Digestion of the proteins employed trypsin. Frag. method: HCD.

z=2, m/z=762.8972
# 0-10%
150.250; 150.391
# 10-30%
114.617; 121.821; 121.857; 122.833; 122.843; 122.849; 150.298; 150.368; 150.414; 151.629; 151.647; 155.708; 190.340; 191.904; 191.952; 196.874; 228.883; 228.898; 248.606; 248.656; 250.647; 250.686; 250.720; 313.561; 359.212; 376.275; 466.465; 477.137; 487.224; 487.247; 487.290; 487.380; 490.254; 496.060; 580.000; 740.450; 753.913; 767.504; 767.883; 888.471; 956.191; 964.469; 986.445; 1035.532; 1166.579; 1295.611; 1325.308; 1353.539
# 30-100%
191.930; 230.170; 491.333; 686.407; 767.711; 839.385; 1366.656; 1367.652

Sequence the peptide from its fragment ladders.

The neutral mass of the precursor (m/z 762.8972, 2+) is 1523.780 Da.

y series, read from the C-terminus, starting from water plus a proton (19.018):
y1 376.275: +357.257 = K(+229.16)
y3 686.407: +310.132 = a gap that could be F + Y
y5 888.471: +202.064 = a gap that could be A + M, or C + V, or D + S
y6 1035.532: +147.061 = F
y7 1166.579: +131.047 = M
What is left from the last y ion to MH+: 358.21 = E with the terminal +229.16

b fragments, read from the N-terminus, starting with one proton (1.007):
b1 359.212: +358.205 = E with the terminal +229.16
b2 490.254: +131.042 = M
b 839.385: +349.131 = a gap that could be W + Y
b 986.445: +147.060 = F
From the last b ion to the whole peptide (MH+ - H2O): 520.33 = a gap that could be K(+229.16) + Y

Joining the ladders at b 986.445 and y 376.275: 163.07 = Y

Combined: (+229.16)-EMF{202.064}FYK(+229.16). These steps give only the mass of each gap.

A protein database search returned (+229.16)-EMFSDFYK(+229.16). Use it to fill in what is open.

SD accounts for the 202.064 gap (calc. 202.059).
Whole peptide: calculated 1523.774 Da, measured 1523.780.

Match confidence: firm, 99%
Fragment annotation:
y1 376.275
y3 686.407
y5 888.471
y6 1035.532
y7 1166.579
b1 359.212
b2 490.254
b5 839.385
b6 986.445
cleaved tag 230.170